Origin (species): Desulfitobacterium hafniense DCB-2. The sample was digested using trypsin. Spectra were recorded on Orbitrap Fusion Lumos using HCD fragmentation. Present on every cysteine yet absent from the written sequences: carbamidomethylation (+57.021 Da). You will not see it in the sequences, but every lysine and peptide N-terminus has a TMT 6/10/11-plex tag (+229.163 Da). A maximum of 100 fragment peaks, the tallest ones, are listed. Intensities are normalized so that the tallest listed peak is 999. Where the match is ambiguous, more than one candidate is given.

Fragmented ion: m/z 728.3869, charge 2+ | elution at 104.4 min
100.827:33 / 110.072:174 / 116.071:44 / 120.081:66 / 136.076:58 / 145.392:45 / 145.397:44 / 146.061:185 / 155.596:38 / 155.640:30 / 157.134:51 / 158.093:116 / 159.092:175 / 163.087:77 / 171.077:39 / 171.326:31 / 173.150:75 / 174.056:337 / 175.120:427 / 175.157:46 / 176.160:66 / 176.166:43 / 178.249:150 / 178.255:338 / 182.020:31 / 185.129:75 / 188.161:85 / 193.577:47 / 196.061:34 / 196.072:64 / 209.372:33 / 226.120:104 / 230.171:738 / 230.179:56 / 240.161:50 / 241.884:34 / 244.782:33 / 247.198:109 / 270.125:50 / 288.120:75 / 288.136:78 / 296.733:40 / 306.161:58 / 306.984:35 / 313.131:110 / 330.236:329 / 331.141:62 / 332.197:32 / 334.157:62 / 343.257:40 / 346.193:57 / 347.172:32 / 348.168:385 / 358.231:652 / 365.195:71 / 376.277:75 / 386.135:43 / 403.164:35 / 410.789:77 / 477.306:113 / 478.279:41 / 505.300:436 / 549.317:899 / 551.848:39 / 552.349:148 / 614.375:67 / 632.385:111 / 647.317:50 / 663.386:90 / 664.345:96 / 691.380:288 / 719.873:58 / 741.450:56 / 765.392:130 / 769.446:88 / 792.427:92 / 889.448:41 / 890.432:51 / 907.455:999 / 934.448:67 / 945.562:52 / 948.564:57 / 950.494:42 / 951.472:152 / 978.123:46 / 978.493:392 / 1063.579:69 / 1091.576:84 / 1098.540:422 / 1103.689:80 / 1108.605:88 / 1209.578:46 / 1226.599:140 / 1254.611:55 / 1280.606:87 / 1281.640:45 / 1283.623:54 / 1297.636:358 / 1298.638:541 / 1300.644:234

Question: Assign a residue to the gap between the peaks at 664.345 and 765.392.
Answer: The match is threonine (T): gap 101.047, residue mass 101.048.

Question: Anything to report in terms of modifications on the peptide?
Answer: The answer is yes: oxidation to kynurenine on W8.

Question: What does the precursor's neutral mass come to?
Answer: Result 1454.759 Da; calc: (m/z − 1.00728) × 2.

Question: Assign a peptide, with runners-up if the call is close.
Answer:
#1 QFWTDAIW[Trp->Kynurenin]R (90%)

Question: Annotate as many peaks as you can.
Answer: Imm-F = 120.08 | AI-CO internal = 157.13 | y1-NH3 = 158.09 | Imm-W = 159.09 | y1 = 175.12 | AI internal = 185.13 | whole tag = 230.17 | WT-H2O internal = 270.13 | TDA internal = 288.12 | WT internal = 288.14 | FW-CO internal = 306.16 | a1 = 330.24 | FW internal = 334.16 | y2-NH3 = 348.17 | b1 = 358.23 | y2 = 365.20 | WTD internal = 403.16 | a2 = 477.31 | y3 = 478.28 | b2 = 505.30 | y4 = 549.32 | y5-NH3 = 647.32 | a3 = 663.39 | y5 = 664.35 | b3 = 691.38 | p-NH3 2+ = 719.87 | y6 = 765.39 | b4 = 792.43 | b5-H2O = 889.45 | b5-NH3 = 890.43 | b5 = 907.46 | y7-NH3 = 934.45 | a6 = 950.49 | y7 = 951.47 | b6 = 978.49 | a7 = 1063.58 | b7 = 1091.58 | y8 = 1098.54

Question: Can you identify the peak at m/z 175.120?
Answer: m/z 175.120 corresponds to y1, i.e. the last residue (R), charge 1+.

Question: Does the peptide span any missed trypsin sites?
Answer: No.

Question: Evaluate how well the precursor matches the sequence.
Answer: The calculated value is m/z 728.3827, and the resulting error is +5.7 ppm.

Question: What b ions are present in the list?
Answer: b1, b2, b3, b4, b5, b6 and b7.